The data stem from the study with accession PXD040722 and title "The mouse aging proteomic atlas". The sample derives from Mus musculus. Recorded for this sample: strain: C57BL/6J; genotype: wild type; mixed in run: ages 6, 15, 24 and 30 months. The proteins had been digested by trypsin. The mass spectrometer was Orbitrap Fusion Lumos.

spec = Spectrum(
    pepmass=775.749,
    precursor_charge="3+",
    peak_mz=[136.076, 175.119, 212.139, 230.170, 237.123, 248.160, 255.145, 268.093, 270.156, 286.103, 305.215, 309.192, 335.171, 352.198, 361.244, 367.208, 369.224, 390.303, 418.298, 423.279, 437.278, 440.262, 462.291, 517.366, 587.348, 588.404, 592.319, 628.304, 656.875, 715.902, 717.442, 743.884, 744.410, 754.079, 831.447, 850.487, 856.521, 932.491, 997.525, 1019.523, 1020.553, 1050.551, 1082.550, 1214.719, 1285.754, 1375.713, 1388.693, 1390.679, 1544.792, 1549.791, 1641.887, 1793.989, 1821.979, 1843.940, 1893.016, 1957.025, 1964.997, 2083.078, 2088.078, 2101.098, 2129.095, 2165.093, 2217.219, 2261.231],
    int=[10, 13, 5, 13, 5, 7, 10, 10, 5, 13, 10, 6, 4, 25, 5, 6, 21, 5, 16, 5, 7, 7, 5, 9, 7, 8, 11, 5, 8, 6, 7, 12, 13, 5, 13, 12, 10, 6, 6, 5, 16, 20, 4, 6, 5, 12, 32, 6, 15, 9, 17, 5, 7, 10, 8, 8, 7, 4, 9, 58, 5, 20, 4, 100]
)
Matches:
1. (tmtpro)-IVAERPGTNSTGPGPM(ox)APPR [99%]
Modifications: a TMTpro tag on the N-terminus and oxidation on M16; Intensity explained: 39%; Bonds covered: 11 of 19; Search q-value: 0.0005; Source protein: Transcription intermediary factor 1-beta (Trim28, Q62318); Protein positions: 409-428; Species: Mus musculus; Neutral mass: 2324.225 Da
Identified fragments: {"1388.693": "y15-CH4SO", "352.198": "y3-NH3", "369.224": "y3", "1641.887": "b14", "418.298": "b1", "1544.792": "y16-CH4SO", "744.410": "b12++", "175.119": "y1", "831.447": "y9-CH4SO", "305.215": "tag ion", "255.145": "y2-NH3", "1843.940": "y19-CH4SO", "856.521": "b5-NH3", "517.366": "b2", "588.404": "b3", "1957.025": "b17", "1893.016": "b17-CH4SO", "440.262": "y4", "437.278": "b5++", "717.442": "b4", "1821.979": "b16-CH4SO", "932.491": "y10-CH4SO", "715.902": "b11++", "390.303": "a1", "1019.523": "y11-CH4SO"}